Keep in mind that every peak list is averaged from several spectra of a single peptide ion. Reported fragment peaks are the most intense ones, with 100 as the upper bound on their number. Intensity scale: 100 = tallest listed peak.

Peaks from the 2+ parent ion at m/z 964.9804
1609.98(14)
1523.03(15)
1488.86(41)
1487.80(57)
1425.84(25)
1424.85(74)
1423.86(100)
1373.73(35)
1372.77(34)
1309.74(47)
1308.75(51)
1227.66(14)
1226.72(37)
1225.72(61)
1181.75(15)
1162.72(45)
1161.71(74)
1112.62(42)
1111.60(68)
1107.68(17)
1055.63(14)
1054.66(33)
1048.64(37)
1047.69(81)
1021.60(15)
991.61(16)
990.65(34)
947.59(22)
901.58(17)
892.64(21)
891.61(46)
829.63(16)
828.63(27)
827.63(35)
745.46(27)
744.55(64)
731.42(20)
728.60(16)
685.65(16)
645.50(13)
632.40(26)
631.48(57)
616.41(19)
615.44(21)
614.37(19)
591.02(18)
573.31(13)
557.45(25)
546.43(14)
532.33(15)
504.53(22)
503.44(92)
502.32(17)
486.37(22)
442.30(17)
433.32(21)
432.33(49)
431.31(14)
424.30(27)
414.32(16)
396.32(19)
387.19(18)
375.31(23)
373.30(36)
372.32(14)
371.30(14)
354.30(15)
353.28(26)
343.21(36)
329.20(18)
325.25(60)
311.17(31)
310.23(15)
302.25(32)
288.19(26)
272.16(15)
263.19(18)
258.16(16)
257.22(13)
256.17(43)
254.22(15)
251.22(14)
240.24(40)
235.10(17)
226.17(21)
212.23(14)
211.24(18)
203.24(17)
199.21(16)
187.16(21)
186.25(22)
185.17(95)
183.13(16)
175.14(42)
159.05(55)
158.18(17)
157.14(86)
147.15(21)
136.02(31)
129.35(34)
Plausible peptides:
- AIASVDFNGYM(+15.99)LQAGSLR	99%
Modifications: oxidation on M11
Molecular formula: C84H133N23O27S
Calculated mass: 1927.9462 Da
Intensity explained: 44%
Backbone bonds with an ion: 16 of 17
Peak assignments:
mz,ion
175.14,y1+
288.19,y2+
375.31,y3+
432.33,y4+
503.44,y5+
631.48,y6+
744.55,y7+
891.61,y8+
1054.66,y9+
1111.60,y10+
1225.72,y11+
1372.77,y12+
1487.80,y13+
185.17,b2+
256.17,b3+
343.21,b4+
442.30,b5+
557.45,b6+
486.37,y5-NH3+
325.25,b4-H2O+
424.30,b5-H2O+
1021.60,b10-NH3+
157.14,a2+ or y1-H2O+
414.32,y4-H2O+ or a5+
504.53,y5+ 13C
632.40,y6+ 13C
745.46,y7+ 13C
892.64,y8+ 13C
1055.63,y9+ 13C
1112.62,y10+ 13C
1226.72,y11+ 13C
1373.73,y12+ 13C
1488.86,y13+ 13C

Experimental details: The sample was prepared from Zea mays. Precursors were fragmented using HCD. Fragments were measured at unit resolution, so match them within 0.5 m/z.